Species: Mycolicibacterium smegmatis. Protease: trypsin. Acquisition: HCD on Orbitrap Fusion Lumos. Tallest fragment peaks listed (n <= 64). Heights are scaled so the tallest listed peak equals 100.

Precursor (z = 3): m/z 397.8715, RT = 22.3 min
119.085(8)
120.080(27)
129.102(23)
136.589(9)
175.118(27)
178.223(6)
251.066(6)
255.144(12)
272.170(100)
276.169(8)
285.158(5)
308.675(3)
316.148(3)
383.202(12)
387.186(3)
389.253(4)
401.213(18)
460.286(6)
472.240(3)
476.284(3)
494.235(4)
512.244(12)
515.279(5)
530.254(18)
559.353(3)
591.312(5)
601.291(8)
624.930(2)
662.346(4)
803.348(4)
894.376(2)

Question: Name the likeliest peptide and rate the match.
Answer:
#1 FKLSDAEEPR [0.98]

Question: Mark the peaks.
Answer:
ion	m/z
y2	272.170
y1	175.118
F immonium	120.080
y3	401.213
y4	530.254
y4-H2O	512.244
y3-H2O	383.202
y2-NH3	255.144
y2^2	136.589
b2	276.169
y5	601.291
b5	591.312
b3	389.253
b6	662.346
y7	803.348
b4	476.284
internal LSDA	387.186
internal LSD	316.148

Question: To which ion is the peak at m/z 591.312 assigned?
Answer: Peak at m/z 591.312, assigned b5: the first 5 residues (FKLSD), charge 1+.

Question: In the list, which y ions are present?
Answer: y1, y2, y3, y4, y5 and y7.

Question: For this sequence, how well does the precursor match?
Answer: The error is -0.4 ppm, given a calculated m/z of 397.8717.